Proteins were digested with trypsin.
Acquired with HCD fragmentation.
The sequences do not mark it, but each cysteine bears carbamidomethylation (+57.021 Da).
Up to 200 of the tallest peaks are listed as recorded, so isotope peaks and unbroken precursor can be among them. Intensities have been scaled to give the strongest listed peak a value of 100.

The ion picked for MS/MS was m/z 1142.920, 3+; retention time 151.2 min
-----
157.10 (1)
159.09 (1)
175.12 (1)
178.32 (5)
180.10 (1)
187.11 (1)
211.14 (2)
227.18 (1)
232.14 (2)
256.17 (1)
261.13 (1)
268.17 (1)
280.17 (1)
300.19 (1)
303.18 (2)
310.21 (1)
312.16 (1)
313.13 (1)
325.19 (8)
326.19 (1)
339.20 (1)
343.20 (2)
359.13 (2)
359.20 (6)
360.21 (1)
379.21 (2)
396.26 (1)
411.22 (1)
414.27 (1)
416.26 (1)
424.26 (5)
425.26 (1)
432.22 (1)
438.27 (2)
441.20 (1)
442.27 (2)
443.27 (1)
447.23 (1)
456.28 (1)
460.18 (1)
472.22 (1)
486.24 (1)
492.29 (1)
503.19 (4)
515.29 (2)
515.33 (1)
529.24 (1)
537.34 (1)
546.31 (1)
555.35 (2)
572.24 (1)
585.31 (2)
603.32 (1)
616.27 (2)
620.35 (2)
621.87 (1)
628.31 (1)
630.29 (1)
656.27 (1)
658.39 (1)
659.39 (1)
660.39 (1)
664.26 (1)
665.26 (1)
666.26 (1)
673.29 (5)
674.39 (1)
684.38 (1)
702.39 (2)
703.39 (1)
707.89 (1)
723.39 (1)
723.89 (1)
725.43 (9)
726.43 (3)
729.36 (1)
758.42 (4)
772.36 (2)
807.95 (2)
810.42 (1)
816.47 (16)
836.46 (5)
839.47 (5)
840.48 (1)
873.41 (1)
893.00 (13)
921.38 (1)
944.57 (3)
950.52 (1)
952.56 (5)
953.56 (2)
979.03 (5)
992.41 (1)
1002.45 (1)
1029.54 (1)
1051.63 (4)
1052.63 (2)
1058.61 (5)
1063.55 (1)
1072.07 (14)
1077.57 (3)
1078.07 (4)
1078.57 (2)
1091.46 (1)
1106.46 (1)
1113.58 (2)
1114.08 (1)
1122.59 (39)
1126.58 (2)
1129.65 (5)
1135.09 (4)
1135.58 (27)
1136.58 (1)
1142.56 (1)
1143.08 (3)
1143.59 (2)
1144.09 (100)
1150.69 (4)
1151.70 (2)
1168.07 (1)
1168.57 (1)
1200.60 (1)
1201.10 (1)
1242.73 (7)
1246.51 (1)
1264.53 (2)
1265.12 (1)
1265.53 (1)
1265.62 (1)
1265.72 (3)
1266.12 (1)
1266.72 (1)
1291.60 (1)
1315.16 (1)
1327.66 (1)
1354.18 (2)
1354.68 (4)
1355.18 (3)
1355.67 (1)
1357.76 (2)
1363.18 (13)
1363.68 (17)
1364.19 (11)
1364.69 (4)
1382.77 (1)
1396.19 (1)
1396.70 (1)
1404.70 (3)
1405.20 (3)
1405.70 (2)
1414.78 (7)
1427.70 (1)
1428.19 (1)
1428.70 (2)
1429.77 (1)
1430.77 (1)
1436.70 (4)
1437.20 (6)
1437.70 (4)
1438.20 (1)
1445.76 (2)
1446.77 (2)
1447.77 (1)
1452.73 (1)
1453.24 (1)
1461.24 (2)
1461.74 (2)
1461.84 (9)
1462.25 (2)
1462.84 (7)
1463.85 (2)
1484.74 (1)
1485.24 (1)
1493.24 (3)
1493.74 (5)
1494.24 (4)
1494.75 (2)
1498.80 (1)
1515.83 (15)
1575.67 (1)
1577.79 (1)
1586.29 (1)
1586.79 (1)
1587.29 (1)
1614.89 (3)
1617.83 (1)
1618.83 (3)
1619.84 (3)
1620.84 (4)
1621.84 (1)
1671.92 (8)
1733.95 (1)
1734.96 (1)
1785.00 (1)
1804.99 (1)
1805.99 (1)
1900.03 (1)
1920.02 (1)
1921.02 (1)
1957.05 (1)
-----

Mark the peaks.
mz,ion
157.10,b(2)
175.12,y(1)
256.17,b(3)
268.17,internal PLG
300.19,internal SVI
312.16,internal PVD
325.19,b(4)-H2O
326.19,b(4)-H2O+i
343.20,b(4)
359.20,y(3)
360.21,y(3)+i
411.22,internal PVDV
414.27,a(5)
424.26,b(5)-H2O
425.26,b(5)-H2O+i
438.27,internal LNPL
441.20,internal PVED
442.27,b(5)
443.27,b(5)+i
447.23,internal SVIM[+15.9949]
515.29,y(5)
537.34,b(6)-H2O
555.35,b(6)
572.24,internal PVEDM
674.39,y(13)-NH3^2
684.38,b(7)-H2O
702.39,b(7)
703.39,b(7)+i
725.43,y(7)
726.43,y(7)+i
839.47,y(8)
840.48,y(8)+i
952.56,y(9)
953.56,y(9)+i
1051.63,y(10)
1052.63,y(10)+i
1077.57,y(21)^2
1078.07,y(21)^2+i
1078.57,b(11)-CH4SO
1150.69,y(11)
1151.70,y(11)+i
1200.60,y(23)^2
1201.10,y(23)^2+i
1265.12,y(24)^2
1265.62,y(24)^2+i
1265.72,y(12)
1266.12,y(24)^2+2i
1266.72,y(12)+i
1354.18,y(26)-H2O^2
1354.68,y(26)-NH3^2
1355.18,y(26)-NH3^2+i
1355.67,y(26)-NH3^2+2i
1363.18,y(26)^2
1363.68,y(26)^2+i
1364.19,y(26)^2+2i
1364.69,y(26)^2+3i
1404.70,y(27)-CH4SO^2
1405.20,y(27)-CH4SO^2+i
1405.70,y(27)-CH4SO^2+2i
1427.70,y(27)-H2O^2
1428.19,y(27)-H2O^2+i
1428.70,y(27)-H2O^2+2i
1436.70,y(27)^2
1437.20,y(27)^2+i
1437.70,y(27)^2+2i
1438.20,y(27)^2+3i
1461.24,y(28)-CH4SO^2
1461.74,y(28)-CH4SO^2+i
1461.84,y(14)
1462.25,y(28)-CH4SO^2+2i
1462.84,y(14)+i
1463.85,y(14)+2i
1484.74,y(28)-NH3^2
1485.24,y(28)-NH3^2+i
1493.24,y(28)^2
1493.74,y(28)^2+i
1494.24,y(28)^2+2i
1494.75,y(28)^2+3i
1586.29,y(30)^2
1586.79,y(30)^2+i
1587.29,y(30)^2+2i
1733.95,y(17)
1734.96,y(17)+i
1804.99,y(18)
1805.99,y(18)+i
1920.02,y(19)
1921.02,y(19)+i

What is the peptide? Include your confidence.
GVVSVIM[+15.9949]PVEDMPHDANGTPVDVVLNPLGVPSR [99%]